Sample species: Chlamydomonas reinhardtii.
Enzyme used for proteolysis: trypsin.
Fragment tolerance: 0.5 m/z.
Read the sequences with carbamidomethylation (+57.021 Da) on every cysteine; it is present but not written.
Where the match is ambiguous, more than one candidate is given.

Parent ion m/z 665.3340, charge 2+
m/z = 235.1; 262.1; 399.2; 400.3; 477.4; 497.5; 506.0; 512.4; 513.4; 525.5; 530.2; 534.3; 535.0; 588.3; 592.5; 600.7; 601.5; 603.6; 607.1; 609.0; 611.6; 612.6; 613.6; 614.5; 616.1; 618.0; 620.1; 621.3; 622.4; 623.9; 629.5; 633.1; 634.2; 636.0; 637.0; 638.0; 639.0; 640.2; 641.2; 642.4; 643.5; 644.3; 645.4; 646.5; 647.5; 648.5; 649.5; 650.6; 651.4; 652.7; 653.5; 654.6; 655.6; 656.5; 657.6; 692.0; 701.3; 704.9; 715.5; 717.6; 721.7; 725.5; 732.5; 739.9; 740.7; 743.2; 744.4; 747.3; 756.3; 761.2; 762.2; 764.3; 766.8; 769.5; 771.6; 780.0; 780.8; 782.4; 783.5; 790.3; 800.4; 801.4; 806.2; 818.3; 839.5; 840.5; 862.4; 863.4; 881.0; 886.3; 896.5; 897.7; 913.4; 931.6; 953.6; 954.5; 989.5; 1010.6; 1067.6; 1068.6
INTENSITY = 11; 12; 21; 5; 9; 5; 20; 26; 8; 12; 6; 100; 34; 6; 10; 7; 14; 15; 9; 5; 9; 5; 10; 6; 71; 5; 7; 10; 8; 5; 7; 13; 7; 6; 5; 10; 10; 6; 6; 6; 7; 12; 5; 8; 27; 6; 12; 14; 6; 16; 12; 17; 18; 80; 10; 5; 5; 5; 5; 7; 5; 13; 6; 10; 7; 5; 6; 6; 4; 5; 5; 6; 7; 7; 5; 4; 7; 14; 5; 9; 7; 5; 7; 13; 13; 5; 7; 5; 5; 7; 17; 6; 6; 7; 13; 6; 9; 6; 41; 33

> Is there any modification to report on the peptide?
No.

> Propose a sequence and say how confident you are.
* VYGGGGGGGGVLHSR (secure)

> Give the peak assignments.
- a2, 235.1
- y2, 262.1
- y3, 399.2
- y3 M+1, 400.3
- y11++, 477.4
- y12++, 506.0
- y4, 512.4
- y4 M+1, 513.4
- b7-H2O, 530.2
- y13++, 534.3
- y14++, 616.1
- b9-H2O, 644.3
- b9-H2O M+1, 645.4
- precursor-H2O++, 656.5
- b10-H2O, 701.3
- y7, 725.5
- y8, 782.4
- y8 M+1, 783.5
- b11-H2O, 800.4
- b11, 818.3
- y9, 839.5
- y9 M+1, 840.5
- y10, 896.5
- y10 M+1, 897.7
- b12-H2O, 913.4
- b12, 931.6
- y11, 953.6
- y11 M+1, 954.5
- y12, 1010.6
- y13, 1067.6

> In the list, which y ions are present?
y2, y3, y4, y7, y8, y9, y10, y11, y12, y13 and y14.

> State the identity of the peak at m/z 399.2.
What appears at m/z 399.2 is y3, namely the last 3 residues (HSR), charge 1+.